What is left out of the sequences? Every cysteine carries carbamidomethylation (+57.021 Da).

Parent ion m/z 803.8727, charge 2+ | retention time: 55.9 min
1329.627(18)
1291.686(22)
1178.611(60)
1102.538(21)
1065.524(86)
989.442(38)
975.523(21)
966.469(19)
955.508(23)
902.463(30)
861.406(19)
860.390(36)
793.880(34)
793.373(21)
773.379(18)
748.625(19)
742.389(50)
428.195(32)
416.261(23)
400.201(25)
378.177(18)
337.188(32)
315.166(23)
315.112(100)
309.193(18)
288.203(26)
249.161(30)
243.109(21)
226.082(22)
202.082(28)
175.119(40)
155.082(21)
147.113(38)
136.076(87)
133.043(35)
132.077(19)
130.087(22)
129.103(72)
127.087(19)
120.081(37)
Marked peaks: y1 +R at 175.119, y2 +I at 288.203, y3 +Q at 416.261, y5 +YY at 742.389, y7 +NV at 955.508, y8 +M[+15.9949] at 1102.538, b2 +NQ at 243.109, b2-17 at 226.082, imm(F) at 120.081, imm(Y) at 136.076
Proposed peptides:
1) NQDFM[+15.9949]NVYYQIR (confidence 99%)
Calculated mass: 1605.7246 Da; Error: +3.9 ppm; Share of listed intensity explained: 26%; Cleavages seen: 7 of 11; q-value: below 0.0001; Measured neutral mass: 1605.731 Da; Order taken from the database: N1-Q2, D3-F4, N6-V7
Probable co-eluting peptide: GPCIIYNEDNGIIK [z=2] - y1 at 147.113, b2 at 155.082, b3 at 315.112, b4 at 428.195, y8 at 902.463, y9 at 1065.524, y10 at 1178.611, y11 at 1291.686

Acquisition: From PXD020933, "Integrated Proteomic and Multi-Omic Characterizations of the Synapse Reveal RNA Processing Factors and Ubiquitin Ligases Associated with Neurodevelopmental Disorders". The study's record names Homo sapiens and Mus musculus. Recorded for this sample: strain: hiPSC-derived induced neurons; material: induced neurons; time: 3 weeks; extract: postsynaptic density fraction. The protease used was trypsin. Fragmentation was carried out by HCD, with Q Exactive as the instrument.